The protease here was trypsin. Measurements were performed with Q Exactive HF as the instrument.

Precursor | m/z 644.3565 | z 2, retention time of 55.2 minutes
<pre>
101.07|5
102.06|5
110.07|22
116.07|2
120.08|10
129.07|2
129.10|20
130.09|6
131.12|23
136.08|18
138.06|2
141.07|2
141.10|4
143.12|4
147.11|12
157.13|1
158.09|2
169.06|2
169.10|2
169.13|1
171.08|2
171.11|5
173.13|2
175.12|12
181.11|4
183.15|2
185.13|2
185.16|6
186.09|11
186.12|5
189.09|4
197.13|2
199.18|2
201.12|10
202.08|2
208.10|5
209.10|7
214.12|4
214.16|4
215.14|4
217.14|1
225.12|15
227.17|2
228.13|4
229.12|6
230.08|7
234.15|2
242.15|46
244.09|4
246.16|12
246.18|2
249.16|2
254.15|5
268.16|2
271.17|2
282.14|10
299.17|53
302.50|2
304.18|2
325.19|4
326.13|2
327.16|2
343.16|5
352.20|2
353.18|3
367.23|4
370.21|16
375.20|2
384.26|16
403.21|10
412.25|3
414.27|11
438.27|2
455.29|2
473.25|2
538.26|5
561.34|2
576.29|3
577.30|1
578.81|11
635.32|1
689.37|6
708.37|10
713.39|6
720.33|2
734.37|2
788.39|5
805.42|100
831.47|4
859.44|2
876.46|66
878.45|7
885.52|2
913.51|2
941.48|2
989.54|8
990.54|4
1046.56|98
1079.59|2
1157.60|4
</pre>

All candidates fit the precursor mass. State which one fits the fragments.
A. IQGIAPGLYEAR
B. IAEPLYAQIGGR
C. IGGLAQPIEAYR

Answer: A (IQGIAPGLYEAR).

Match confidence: 99%
Peak identities:
Q immonium	101.07
E immonium	102.06
Y immonium	136.08
internal AP-CO	141.10
internal GI-CO	143.12
internal IA-CO	157.13
y1-NH3	158.09
internal AP	169.10
internal GI	171.11
y1	175.12
internal IA	185.13
internal QG	186.09
a2	214.16
b2-NH3	225.12
b2	242.15
y2	246.16
internal PGL	268.16
a3	271.17
b3-NH3	282.14
b3	299.17
internal QGIA	370.21
y3	375.20
a4	384.26
y7++	403.21
b4	412.25
y4	538.26
y11-H2O++	578.81
y7-NH3	788.39
y7	805.42
y8	876.46
a9	885.52
b9	913.51
y9	989.54
y10	1046.56
y11-NH3	1157.60